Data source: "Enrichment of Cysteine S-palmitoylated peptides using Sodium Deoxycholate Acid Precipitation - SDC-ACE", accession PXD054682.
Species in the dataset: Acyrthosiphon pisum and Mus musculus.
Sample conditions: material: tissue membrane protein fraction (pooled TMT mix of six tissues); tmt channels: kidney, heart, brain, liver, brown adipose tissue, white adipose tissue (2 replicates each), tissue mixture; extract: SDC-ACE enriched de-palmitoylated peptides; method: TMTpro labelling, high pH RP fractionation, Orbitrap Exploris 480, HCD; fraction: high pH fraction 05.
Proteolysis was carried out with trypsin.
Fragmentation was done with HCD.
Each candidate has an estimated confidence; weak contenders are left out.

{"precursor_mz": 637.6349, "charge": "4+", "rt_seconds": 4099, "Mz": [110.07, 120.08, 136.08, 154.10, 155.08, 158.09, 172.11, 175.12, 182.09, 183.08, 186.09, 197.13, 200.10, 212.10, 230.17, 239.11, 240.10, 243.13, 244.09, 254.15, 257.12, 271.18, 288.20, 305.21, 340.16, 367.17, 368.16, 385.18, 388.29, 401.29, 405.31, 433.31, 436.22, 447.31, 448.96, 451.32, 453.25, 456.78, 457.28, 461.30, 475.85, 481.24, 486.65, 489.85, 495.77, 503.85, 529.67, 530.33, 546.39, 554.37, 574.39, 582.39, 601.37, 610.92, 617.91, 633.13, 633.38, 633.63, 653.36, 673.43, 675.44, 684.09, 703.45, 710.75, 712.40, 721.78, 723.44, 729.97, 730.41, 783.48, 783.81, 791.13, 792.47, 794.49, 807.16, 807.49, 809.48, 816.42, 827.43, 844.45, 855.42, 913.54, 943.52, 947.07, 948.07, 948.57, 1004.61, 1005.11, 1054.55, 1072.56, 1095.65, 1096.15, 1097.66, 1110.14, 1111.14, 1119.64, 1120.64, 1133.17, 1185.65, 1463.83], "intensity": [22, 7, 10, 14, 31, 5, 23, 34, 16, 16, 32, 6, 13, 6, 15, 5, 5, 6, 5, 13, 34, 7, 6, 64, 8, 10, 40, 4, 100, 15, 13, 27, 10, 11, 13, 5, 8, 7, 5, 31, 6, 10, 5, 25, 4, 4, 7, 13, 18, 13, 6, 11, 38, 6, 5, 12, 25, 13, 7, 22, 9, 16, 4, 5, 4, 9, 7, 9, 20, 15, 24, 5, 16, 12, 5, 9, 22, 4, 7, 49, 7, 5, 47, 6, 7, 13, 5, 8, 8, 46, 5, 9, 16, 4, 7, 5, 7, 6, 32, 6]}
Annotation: [(175.12, "y1"), (288.20, "y2"), (401.29, "y3"), (530.33, "y4"), (601.37, "y5"), (730.41, "y6"), (844.45, "y7"), (943.52, "y8"), (1072.56, "y9"), (1185.65, "y10"), (809.48, "y11 2+"), (684.09, "y12 3+"), (721.78, "y13 3+"), (783.48, "y15 3+"), (807.16, "y16 3+"), (200.10, "b2"), (257.12, "b3"), (385.18, "b4"), (158.09, "y1-NH3"), (271.18, "y2-NH3"), (712.40, "y6-H2O"), (827.43, "y7-NH3"), (1054.55, "y9-H2O"), (182.09, "b2-H2O"), (183.08, "b2-NH3"), (239.11, "b3-H2O"), (240.10, "b3-NH3"), (367.17, "b4-H2O"), (368.16, "b4-NH3"), (481.24, "b5-NH3"), (913.54, "b6-NH3"), (456.78, "b6-H2O 2+"), (457.28, "b6-NH3 2+"), (673.43, "b7-NH3 2+"), (729.97, "b8-NH3 2+"), (794.49, "b9-NH3 2+"), (172.11, "a2"), (633.13, "prec-H2O 4+"), (633.38, "prec-NH3 4+"), (186.09, "int. GQ"), (243.13, "int. LE"), (244.09, "int. NE"), (546.39, "int. IK(tmtpro)"), (675.44, "int. K(tmtpro)LE"), (305.21, "whole tag"), (633.63, "prec-NH3 4+ isotope"), (783.81, "y15 3+ isotope"), (807.49, "y16 3+ isotope")]
Ranking:
#1 QAGQIK(tmtpro)K(tmtpro)LEVNEAELLR, almost certain
Precursor mass error: +2.5 ppm | Matched intensity: 59% | Bond coverage: 16 of 16 | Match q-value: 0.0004 | Source protein: Caveolae-associated protein 1 (Cavin1, O54724) | Taxon: Mus musculus | Order not shown by the fragments: none